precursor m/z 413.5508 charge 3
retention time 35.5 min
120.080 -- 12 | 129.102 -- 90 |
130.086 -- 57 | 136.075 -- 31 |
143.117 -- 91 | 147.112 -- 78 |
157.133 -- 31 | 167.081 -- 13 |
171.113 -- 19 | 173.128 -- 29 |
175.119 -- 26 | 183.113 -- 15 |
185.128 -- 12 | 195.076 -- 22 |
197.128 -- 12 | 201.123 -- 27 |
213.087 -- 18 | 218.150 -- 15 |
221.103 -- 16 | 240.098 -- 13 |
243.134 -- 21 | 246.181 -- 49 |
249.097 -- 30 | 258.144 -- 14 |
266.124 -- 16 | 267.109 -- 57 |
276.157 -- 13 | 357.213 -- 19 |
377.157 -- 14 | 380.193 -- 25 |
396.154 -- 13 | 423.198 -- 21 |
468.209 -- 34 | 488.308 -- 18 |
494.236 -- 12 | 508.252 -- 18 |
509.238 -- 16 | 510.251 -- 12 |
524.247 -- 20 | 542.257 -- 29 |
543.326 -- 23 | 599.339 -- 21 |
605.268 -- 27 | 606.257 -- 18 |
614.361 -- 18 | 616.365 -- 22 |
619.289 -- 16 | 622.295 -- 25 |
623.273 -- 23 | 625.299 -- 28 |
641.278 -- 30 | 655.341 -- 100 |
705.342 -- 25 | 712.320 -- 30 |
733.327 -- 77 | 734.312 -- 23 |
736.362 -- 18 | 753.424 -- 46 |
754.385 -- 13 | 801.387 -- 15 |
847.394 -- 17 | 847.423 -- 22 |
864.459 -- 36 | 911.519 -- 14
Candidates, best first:
- QEVEHQLEVK, probability 0.99
Modified residues: none | Calculated mass: 1237.6303 Da | Matched intensity: 39% | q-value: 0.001
Fragment ions:
120.080 -- 12 [?] | 129.102 -- 90 [y1-H2O+] |
130.086 -- 57 [y1-NH3+] | 136.075 -- 31 [?] |
143.117 -- 91 [?] | 147.112 -- 78 [y1+] |
157.133 -- 31 [?] | 167.081 -- 13 [?] |
171.113 -- 19 [?] | 173.128 -- 29 [?] |
175.119 -- 26 [?] | 183.113 -- 15 [?] |
185.128 -- 12 [?] | 195.076 -- 22 [?] |
197.128 -- 12 [?] | 201.123 -- 27 [?] |
213.087 -- 18 [?] | 218.150 -- 15 [?] |
221.103 -- 16 [?] | 240.098 -- 13 [b2-H2O+] |
243.134 -- 21 [?] | 246.181 -- 49 [y2+] |
249.097 -- 30 [?] | 258.144 -- 14 [?] |
266.124 -- 16 [?] | 267.109 -- 57 [?] |
276.157 -- 13 [?] | 357.213 -- 19 [y3-H2O+] |
377.157 -- 14 [?] | 380.193 -- 25 [?] |
396.154 -- 13 [?] | 423.198 -- 21 [?] |
468.209 -- 34 [b4-H2O+] | 488.308 -- 18 [y4+] |
494.236 -- 12 [int(VEHQ)] | 508.252 -- 18 [int(EHQL)] |
509.238 -- 16 [?] | 510.251 -- 12 [?] |
524.247 -- 20 [?] | 542.257 -- 29 [?] |
543.326 -- 23 [?] | 599.339 -- 21 [y5-NH3+] |
605.268 -- 27 [b5-H2O+] | 606.257 -- 18 [?] |
614.361 -- 18 [?] | 616.365 -- 22 [y5+] |
619.289 -- 16 [?] | 622.295 -- 25 [?] |
623.273 -- 23 [b5+] | 625.299 -- 28 [?] |
641.278 -- 30 [?] | 655.341 -- 100 [?] |
705.342 -- 25 [?] | 712.320 -- 30 [?] |
733.327 -- 77 [b6-H2O+] | 734.312 -- 23 [b6-NH3+] |
736.362 -- 18 [?] | 753.424 -- 46 [y6+] |
754.385 -- 13 [?] | 801.387 -- 15 [?] |
847.394 -- 17 [b7-NH3+] | 847.423 -- 22 [?] |
864.459 -- 36 [y7-H2O+] | 911.519 -- 14 [?]

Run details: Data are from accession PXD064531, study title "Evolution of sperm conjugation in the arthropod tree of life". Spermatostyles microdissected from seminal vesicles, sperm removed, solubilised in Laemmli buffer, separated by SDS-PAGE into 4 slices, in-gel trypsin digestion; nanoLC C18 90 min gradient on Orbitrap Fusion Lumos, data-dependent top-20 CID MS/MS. Recorded for this sample: organism: Cuerna striata; material: spermatostyles (pooled from several males); extract: SDS-PAGE gel slice, in-gel tryptic digest; fraction: gel slice 3. Digestion of the proteins employed trypsin. Data acquired on Orbitrap Fusion Lumos.